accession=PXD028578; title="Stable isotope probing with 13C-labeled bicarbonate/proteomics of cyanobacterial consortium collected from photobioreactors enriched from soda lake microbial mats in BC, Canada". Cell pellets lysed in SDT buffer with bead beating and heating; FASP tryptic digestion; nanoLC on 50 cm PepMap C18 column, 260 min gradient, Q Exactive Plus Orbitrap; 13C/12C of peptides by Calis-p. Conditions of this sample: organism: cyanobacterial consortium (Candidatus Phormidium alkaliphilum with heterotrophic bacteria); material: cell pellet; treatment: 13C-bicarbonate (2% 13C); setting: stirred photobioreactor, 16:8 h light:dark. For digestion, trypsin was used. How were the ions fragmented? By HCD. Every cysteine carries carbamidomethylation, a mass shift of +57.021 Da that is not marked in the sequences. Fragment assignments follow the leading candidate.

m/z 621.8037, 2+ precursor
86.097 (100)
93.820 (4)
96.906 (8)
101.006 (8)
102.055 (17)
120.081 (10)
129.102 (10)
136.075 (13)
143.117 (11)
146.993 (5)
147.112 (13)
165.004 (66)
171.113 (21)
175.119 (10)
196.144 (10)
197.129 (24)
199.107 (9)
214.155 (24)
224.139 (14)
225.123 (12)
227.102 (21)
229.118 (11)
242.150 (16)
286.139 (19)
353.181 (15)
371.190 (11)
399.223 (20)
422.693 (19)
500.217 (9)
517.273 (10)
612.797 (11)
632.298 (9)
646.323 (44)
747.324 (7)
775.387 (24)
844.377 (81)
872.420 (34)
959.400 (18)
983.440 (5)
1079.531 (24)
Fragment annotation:
175.119,y1 +R
517.273,y5
632.298,y6 +D
747.324,y7 +D
844.377,y8 +P
422.693,y8²⁺
959.400,y9 +D
171.113,b2 +LG
399.223,b4 +ID
143.117,a2
612.797,parent-H2O²⁺
286.139,internal-GID
86.097,immonium L/I
102.055,immonium E
Interpretation: LGIDPDDEAAAR - very strong, 99%
Chemical formula: C51H83N15O21; Error: +3.3 ppm; Matched intensity: 44%; Backbone bonds with an ion: 7 of 11; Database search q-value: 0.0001; Measured neutral mass: 1241.593 Da